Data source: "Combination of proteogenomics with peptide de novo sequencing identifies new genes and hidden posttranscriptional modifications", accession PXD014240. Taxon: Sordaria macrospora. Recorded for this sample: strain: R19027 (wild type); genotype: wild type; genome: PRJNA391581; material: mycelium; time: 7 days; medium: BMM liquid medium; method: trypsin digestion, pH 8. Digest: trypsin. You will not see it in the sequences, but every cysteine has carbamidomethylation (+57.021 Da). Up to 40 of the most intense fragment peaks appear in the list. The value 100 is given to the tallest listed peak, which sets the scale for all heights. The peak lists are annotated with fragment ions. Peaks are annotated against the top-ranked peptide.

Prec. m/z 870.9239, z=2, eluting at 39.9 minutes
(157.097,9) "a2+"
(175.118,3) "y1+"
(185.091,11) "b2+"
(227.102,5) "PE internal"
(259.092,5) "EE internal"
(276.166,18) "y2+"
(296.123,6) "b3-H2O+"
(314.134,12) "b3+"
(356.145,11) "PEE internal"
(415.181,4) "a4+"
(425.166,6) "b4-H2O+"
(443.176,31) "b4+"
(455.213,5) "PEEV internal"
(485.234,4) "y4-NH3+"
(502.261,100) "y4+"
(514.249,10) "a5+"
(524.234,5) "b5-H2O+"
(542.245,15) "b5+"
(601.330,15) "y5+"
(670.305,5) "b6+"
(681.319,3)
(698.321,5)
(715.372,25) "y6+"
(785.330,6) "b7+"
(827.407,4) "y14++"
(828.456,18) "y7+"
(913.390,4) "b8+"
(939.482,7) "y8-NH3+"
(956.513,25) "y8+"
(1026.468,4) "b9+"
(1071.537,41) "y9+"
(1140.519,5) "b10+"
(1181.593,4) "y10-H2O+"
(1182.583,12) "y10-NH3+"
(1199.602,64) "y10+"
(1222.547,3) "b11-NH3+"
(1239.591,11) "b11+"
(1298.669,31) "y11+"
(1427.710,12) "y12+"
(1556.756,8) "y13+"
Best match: SPEEVQDQLNVPETR (prob. 0.99)
PTMs: none
Molecular formula: C72H117N21O29
Monoisotopic mass: 1739.8326 Da
Mass error: +0.4 ppm
Bond coverage: 13 of 14
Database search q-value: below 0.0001
Species: Sordaria macrospora
Observed mass: 1739.833 Da
Order not fixed by the main ion series: P12-E13